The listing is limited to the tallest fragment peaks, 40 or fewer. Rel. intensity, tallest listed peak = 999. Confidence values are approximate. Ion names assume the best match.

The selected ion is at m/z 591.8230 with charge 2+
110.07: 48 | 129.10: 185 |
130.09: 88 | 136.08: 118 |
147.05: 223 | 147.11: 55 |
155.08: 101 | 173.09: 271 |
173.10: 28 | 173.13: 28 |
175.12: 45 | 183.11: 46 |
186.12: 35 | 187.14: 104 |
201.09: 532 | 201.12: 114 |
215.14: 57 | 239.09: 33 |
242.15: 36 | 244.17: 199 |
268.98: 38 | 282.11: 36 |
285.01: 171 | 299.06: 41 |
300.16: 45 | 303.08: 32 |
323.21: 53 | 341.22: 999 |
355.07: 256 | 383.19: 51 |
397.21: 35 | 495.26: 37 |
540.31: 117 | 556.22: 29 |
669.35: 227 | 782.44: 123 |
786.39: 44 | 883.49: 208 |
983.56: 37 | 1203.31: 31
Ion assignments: 147.11: y1 +K | 244.17: y2 +P | 341.22: y3 +P | 540.31: y5 +AQ | 669.35: y6 +E | 782.44: y7 +I | 883.49: y8 +T | 201.09: b2 +AQ(deam) | 300.16: b3 +V | 129.10: y1-H2O | 130.09: y1-NH3 | 323.21: y3-H2O | 383.19: b4-H2O | 173.09: a2 | 173.13: VT-CO internal | 183.11: VT-H2O internal | 187.14: TI-CO internal | 201.12: VT internal | 215.14: TI internal
Sequence: AQ(deam)VTIEAQPPK
Conf.: near certain
Other possibilities: none found
Explained intensity: 71% | Bond coverage: 8 of 10 | Observed mass: 1181.631 Da | Residues the ladder does not order: A1-Q2, A7-Q8

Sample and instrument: The origin of the sample is Homo sapiens. Which fragmentation method? HCD.